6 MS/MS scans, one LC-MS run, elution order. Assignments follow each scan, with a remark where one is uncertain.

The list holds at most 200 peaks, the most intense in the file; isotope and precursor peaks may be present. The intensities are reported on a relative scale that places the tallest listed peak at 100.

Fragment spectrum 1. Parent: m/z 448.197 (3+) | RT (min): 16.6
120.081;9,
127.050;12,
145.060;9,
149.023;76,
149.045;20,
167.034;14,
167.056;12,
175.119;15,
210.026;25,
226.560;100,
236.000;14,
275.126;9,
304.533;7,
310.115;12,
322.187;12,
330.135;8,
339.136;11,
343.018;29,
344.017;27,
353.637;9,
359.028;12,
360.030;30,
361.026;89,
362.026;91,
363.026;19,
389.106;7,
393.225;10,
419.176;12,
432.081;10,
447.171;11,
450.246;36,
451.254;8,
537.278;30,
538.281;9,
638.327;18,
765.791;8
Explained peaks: 175.119 y1 +R | 322.187 y2 +F | 393.225 y3 +A | 450.246 y4 +G | 537.278 y5 +S | 638.327 y6 +T | 310.115 b3 +GDH | 145.060 a2 | 120.081 imm F | 538.281 y5 13C
Rank 1: GDHHEETSGAFR, 0.99
PTMs: none
Peptide ends: one end was not made by the enzyme

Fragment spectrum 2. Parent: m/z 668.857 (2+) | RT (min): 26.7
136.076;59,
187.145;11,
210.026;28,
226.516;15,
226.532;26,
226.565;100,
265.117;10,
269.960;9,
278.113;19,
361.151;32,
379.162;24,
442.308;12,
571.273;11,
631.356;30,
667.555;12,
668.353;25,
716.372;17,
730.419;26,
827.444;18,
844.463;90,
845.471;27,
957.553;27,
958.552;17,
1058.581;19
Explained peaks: 631.356 y5 | 730.419 y6 +V | 844.463 y7 +N | 957.553 y8 +I | 1058.581 y9 +T | 278.113 b3 +GGY | 379.162 b4 +T | 827.444 y7-NH3 | 361.151 b4-H2O | 668.353 p(2+) | 265.117 int. YT | 136.076 imm Y | 845.471 y7 13C | 958.552 y8 13C
Rank 1: GGYTINVEQARK selected as M+1, 0.90
PTMs: none

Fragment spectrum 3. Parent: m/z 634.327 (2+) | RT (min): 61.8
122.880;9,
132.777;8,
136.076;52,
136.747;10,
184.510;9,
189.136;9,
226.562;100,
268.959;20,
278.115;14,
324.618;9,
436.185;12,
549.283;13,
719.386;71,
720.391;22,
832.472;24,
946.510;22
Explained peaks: 549.283 y5 | 832.472 y8 +IGL | 946.510 y9 +N | 436.185 b4 | 278.115 int. YN | 136.076 imm Y
Rank 1: TGYNIGLAVTCR, 0.90
PTMs: none

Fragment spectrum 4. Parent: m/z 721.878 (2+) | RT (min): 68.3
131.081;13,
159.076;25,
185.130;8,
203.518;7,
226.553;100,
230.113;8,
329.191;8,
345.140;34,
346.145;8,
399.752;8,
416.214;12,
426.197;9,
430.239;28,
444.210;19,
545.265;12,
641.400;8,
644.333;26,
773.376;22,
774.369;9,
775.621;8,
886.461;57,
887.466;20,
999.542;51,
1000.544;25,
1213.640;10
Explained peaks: 329.191 y3 +PGR | 430.239 y4 +T | 545.265 y5 +D | 644.333 y6 +V | 773.376 y7 +E | 886.461 y8 +L | 999.542 y9 +I | 1213.640 y11 +DV | 159.076 b2 +SA | 230.113 b3 +A | 345.140 b4 +D | 444.210 b5 +V | 426.197 b5-H2O | 131.081 a2 | 416.214 a5 | 346.145 b4 13C | 887.466 y8 13C | 1000.544 y9 13C
Rank 1: SAADVILEVDTPGR, 0.99
PTMs: none
Peptide ends: one end was not made by the enzyme

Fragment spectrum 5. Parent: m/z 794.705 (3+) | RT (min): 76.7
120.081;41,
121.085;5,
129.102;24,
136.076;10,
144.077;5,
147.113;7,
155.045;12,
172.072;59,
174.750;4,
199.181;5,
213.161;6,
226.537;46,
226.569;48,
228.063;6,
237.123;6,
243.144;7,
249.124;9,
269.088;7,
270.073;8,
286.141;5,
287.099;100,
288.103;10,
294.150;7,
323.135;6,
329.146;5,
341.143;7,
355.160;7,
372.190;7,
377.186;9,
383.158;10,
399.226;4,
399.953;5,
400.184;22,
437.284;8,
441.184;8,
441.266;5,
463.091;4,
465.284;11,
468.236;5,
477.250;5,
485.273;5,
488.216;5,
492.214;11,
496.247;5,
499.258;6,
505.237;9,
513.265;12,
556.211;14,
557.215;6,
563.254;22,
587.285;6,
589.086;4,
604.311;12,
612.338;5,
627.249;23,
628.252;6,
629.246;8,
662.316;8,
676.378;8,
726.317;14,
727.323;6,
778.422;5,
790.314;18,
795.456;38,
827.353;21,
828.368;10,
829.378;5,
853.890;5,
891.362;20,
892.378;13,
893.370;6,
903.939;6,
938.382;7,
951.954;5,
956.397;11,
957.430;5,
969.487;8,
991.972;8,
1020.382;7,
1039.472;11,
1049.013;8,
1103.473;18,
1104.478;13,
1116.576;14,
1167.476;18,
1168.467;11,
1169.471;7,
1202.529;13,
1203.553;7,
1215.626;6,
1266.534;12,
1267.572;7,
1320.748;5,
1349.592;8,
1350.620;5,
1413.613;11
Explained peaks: 147.113 y1 +K | 294.150 y2 +M[+15.9949] | 172.072 b2 +NG | 287.099 b3 +D | 400.184 b4 +I | 513.265 b5 +L | 612.338 b6 +V | 969.487 b9 +DNK | 1116.576 b10 +F | 1215.626 b11 +V | 129.102 y1-H2O | 155.045 b2-NH3 | 269.088 b3-H2O | 270.073 b3-NH3 | 383.158 b4-NH3 | 496.247 b5-NH3 | 144.077 a2 | 372.190 a4 | 485.273 a5 | 286.141 int. GDI | 329.146 int. VDN | 399.226 int. GDIL | 120.081 imm F | 136.076 imm Y | 121.085 imm F 13C | 288.103 b3 13C
Rank 1: NGDILVDNKFVFENYADMM[+15.9949]K selected as M+3, 0.60; NGDILVDNKFVFEN[+0.9840]YADMM[+15.9949]K selected as M+2, 0.25; NGDILVDNKFVFENYADM[+15.9949]MK selected as M+3, 0.10

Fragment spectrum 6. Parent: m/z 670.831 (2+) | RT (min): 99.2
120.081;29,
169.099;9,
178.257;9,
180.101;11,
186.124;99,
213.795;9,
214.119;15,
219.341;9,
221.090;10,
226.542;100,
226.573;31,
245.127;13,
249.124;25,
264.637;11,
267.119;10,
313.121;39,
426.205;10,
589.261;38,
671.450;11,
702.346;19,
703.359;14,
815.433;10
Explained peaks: 313.121 y2 +M[+15.9949]F | 426.205 y3 +I | 214.119 b2 +NV | 249.124 y2-CH4SO | 186.124 a2 | 589.261 int. PFAGTD | 120.081 imm F
Rank 1: NVPFAGTDIIM[+15.9949]F, 0.70; none of these, 0.30

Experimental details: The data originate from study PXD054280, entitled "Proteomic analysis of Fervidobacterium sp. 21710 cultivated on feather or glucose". Digest: trypsin. The mass spectrometer was Orbitrap Exploris 480.